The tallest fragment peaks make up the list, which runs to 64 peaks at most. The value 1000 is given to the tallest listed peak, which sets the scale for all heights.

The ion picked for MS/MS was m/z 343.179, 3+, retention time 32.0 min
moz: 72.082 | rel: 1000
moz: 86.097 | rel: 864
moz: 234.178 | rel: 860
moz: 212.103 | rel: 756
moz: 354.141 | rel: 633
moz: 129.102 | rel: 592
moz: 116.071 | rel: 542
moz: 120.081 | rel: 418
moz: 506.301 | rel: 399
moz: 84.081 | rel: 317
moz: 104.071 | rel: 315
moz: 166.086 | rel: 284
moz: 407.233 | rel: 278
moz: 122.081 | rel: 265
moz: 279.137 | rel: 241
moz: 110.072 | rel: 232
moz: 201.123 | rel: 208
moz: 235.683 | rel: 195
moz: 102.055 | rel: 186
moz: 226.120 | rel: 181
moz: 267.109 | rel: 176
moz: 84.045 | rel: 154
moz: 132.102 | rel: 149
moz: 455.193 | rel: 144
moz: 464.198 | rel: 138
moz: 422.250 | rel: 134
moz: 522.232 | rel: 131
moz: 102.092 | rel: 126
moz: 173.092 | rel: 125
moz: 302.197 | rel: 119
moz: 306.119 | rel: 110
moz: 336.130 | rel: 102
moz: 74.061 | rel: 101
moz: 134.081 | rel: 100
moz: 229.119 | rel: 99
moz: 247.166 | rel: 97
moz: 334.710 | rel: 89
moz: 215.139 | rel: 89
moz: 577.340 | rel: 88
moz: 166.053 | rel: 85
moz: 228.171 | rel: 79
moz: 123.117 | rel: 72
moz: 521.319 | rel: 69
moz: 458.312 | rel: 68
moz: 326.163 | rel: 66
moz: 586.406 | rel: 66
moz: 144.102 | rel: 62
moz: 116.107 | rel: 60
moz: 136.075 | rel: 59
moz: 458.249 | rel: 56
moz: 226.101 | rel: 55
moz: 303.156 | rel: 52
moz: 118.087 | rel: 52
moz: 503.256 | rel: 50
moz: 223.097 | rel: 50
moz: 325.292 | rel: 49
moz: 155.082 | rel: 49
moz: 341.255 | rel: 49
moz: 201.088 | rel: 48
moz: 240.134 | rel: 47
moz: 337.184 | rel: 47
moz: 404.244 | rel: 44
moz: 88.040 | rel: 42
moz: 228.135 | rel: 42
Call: HESPAVKLM[Oxidation] - firm, 99%
PTMs: oxidation on M9 | Calculated monoisotopic mass: 1026.5168 Da | Backbone bonds with an ion: 7 of 8 | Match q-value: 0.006
Interpreted peaks:
ion	m/z
imm V	72.082
imm L/I	86.097
b3	354.141
y4	506.301
imm K-NH3	84.081
y3	407.233
y2	279.137
imm H	110.072
imm E	102.055
b2	267.109
imm E-H2O	84.045
b5	522.232
b3-H2O	336.130
y2-CH4SO	215.139
y5	577.340
y1	166.053
b4^2	226.101
int. VKL	341.255

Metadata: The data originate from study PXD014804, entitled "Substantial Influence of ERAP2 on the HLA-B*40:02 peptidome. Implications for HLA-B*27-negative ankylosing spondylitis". In terms of species, the sample is from Homo sapiens. Sample conditions: strain: HMy2.C1R transfected with HLA-B*40:02; material: B lymphoblastoid cells; extract: HLA class I-bound peptides (W6/32 immunoaffinity, acid elution). Protease: none. Spectra from Q Exactive, fragmentation method HCD.